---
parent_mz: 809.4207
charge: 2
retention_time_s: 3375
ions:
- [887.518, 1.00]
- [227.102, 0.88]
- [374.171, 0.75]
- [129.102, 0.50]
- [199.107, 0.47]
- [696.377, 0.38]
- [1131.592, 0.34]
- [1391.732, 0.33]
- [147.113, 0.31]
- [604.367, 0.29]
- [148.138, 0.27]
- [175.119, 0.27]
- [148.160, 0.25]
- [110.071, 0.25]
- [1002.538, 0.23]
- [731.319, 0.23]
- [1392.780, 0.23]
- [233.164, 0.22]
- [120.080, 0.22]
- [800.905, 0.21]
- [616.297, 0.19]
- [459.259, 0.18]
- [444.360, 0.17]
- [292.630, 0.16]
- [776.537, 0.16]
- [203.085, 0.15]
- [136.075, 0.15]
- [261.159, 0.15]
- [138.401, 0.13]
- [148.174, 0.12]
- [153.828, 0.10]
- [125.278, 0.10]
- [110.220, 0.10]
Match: PEFLEDPSVLTKDK
Confidence: 99%
Elemental formula: C73H116N16O25; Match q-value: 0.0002; Protein: Lamina-associated polypeptide 2, isoform alpha (TMPO, P42166); Location: 2-15; Protein's organism: Homo sapiens; Observed mass: 1616.827 Da
Labelled peaks: [(147.113, "y1 +K"), (604.367, "y5"), (887.518, "y8 +PSV"), (1002.538, "y9 +D"), (1131.592, "y10 +E"), (1391.732, "y12 +FL"), (696.377, "y12++"), (227.102, "b2 +PE"), (374.171, "b3 +F"), (616.297, "b5 +LE"), (731.319, "b6 +D"), (129.102, "y1-H2O"), (199.107, "a2"), (800.905, "parent-NH3++"), (233.164, "internal FL-CO"), (261.159, "internal FL"), (120.080, "immonium F")]

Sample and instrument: This one is from Homo sapiens. Sample details: strain: HaCaT; material: keratinocyte cell lysate; medium: DMEM with 10% fetal bovine serum. Peptides were produced with trypsin as the protease. Fragment spectra were generated by HCD and measured on Orbitrap Fusion.